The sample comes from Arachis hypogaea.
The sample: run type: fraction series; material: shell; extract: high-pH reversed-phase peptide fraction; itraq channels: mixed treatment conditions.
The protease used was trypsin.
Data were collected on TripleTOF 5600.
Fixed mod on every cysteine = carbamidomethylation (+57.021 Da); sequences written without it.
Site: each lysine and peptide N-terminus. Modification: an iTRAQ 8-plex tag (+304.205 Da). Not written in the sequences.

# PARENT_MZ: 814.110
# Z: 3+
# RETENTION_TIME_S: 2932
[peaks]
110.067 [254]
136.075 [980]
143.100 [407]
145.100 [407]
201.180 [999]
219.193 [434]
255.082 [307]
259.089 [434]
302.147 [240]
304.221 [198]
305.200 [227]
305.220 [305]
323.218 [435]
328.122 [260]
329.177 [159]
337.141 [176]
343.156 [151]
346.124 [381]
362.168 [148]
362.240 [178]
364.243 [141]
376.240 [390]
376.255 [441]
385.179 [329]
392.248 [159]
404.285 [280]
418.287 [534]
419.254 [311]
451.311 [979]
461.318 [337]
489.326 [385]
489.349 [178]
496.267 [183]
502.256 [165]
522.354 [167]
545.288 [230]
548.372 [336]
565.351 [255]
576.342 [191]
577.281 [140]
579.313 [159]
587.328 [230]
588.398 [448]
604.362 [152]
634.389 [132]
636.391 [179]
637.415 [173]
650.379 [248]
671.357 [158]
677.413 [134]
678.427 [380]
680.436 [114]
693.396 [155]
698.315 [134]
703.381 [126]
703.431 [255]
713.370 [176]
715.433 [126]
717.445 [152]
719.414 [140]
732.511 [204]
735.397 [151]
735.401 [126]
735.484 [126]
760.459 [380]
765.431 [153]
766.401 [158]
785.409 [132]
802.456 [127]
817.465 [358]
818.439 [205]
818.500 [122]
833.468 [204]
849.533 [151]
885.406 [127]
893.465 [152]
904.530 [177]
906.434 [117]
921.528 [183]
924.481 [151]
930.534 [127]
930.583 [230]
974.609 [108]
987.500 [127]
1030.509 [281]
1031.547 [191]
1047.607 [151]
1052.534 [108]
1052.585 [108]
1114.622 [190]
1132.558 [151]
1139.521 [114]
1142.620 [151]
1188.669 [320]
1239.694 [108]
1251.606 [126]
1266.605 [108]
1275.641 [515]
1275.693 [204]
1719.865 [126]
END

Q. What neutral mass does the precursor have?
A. Taking the proton mass 1.00728 off the m/z and then multiplying by 3 gives 2439.308 Da.

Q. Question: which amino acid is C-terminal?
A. Lysine (K).

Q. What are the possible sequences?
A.
- ALVDGGITEDIMNELNK: 99%

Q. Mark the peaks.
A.
451.311 → y1 +K
565.351 → y2 +N
921.528 → y5 +NEL
1052.585 → y6 +M
376.255 → b1 +A
489.326 → b2 +L
588.398 → b3 +V
703.431 → b4 +D
760.459 → b5 +G
817.465 → b6 +G
1275.693 → b10
1719.865 → y13-H2O
1142.620 → b9-H2O